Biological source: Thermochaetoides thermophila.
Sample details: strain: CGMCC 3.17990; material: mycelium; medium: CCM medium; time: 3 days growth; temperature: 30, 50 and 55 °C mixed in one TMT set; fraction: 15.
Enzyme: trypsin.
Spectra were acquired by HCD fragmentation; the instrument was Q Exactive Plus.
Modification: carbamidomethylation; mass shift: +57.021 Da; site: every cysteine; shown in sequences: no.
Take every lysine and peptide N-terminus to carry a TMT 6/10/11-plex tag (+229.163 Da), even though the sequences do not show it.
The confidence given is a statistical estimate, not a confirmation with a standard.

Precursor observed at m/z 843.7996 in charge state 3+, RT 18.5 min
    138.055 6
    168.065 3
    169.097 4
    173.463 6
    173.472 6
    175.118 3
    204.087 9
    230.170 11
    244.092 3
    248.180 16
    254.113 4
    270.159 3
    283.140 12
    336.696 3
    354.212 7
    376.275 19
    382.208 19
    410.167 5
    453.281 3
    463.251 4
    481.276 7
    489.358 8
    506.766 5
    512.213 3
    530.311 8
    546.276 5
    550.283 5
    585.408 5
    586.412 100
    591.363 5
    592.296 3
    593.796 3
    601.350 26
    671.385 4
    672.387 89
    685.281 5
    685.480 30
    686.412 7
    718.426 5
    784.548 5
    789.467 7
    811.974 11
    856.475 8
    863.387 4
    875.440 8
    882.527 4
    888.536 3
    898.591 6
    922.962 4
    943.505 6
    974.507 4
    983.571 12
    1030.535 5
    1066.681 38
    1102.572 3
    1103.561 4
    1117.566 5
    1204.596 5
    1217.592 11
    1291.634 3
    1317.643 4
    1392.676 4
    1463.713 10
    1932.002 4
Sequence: ASAAAAPSSSSSSTAPANVVPIK (confident)
PTMs: only the fixed ones; Molecular formula: C103[13C]8H187N27[15N]2O37; Share of listed intensity explained: 66%; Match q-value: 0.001; Organism: Chaetomium thermophilum; Measured neutral mass: 2528.377 Da; Peptide ends: one end was not made by the enzyme; Stretches of unproven order: A1-A4, P7-S8, P16-A17
Identified fragments:
169.10: internal AP
230.17: cleaved tag
283.14: internal PAN
376.28: y1
382.21: internal PANV
481.28: internal PANVV
489.36: y2
530.31: b4
586.41: y3
601.35: b5
672.39: b6
685.48: y4
784.55: y5
856.48: b8
898.59: y6
943.51: b9
1030.54: b10
1066.68: y8
1117.57: b11
1204.60: b12
1291.63: b13
1392.68: b14
1463.71: b15